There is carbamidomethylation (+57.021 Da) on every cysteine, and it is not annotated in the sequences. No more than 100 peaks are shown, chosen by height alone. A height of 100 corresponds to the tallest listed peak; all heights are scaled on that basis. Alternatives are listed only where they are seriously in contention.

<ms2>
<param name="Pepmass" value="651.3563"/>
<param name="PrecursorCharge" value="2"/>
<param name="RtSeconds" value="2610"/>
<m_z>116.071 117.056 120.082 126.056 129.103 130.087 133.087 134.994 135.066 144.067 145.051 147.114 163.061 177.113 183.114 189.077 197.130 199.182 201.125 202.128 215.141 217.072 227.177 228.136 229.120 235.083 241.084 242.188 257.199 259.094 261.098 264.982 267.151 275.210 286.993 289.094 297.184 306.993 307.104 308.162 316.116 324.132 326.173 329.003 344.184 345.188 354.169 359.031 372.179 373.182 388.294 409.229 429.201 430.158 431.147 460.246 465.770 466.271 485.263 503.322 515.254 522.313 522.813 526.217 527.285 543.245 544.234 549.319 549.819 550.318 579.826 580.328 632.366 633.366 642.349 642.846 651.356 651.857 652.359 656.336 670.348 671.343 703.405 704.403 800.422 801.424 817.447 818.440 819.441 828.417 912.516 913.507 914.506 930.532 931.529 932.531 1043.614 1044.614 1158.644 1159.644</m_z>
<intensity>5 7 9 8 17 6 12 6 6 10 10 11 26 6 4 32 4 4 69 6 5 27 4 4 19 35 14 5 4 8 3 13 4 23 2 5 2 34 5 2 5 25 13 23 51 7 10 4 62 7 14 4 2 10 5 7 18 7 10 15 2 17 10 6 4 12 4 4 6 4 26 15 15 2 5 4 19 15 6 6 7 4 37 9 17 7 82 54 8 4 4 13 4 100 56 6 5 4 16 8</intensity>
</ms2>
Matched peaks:
mz,ion
147.114,y(1)
275.210,y(2)
388.294,y(3)
503.322,y(4)
632.366,y(5)
703.405,y(6)
817.447,y(7)
409.229,y(7) 2+
930.532,y(8)
465.770,y(8) 2+
1043.614,y(9)
522.313,y(9) 2+
1158.644,y(10)
579.826,y(10) 2+
144.067,b(1)
259.094,b(2)
372.179,b(3)
485.263,b(4)
670.348,b(6)
129.103,y(1)-H2O
130.087,y(1)-NH3
257.199,y(2)-H2O
800.422,y(7)-NH3
912.516,y(8)-H2O
913.507,y(8)-NH3
241.084,b(2)-H2O
354.169,b(3)-H2O
116.071,a(1)
344.184,a(3)
642.349,precursor-H2O 2+
651.356,precursor 2+
199.182,LL-CO internal
201.125,DL-CO internal
227.177,LL internal
228.136,LN internal
229.120,DL internal
242.188,IK internal
316.116,AED internal
429.201,AEDI internal
430.158,NAED internal
202.128,DL-CO internal isotope
345.188,a(3) isotope
373.182,b(3) isotope
466.271,y(8) 2+ isotope
522.813,y(9) 2+ isotope
580.328,y(10) 2+ isotope
633.366,y(5) isotope
642.846,precursor-H2O 2+ isotope
651.857,precursor 2+ isotope
652.359,precursor 2+ 2nd isotope
704.403,y(6) isotope
801.424,y(7)-NH3 isotope
914.506,y(8)-NH3 isotope
931.529,y(8) isotope
932.531,y(8) 2nd isotope
1044.614,y(9) isotope
1159.644,y(10) isotope
Match: [Acetyl]-TDLLNAEDIKK, probability 99%
Formula: C56H96N14O21 | Calculated monoisotopic mass: 1300.6874 Da | Error: +8.1 ppm | Cleavages seen: 10 of 10 | Species: Homo sapiens | Residues the ladder does not order: none

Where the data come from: The biological source of the sample is Homo sapiens. Ions fragmented via HCD.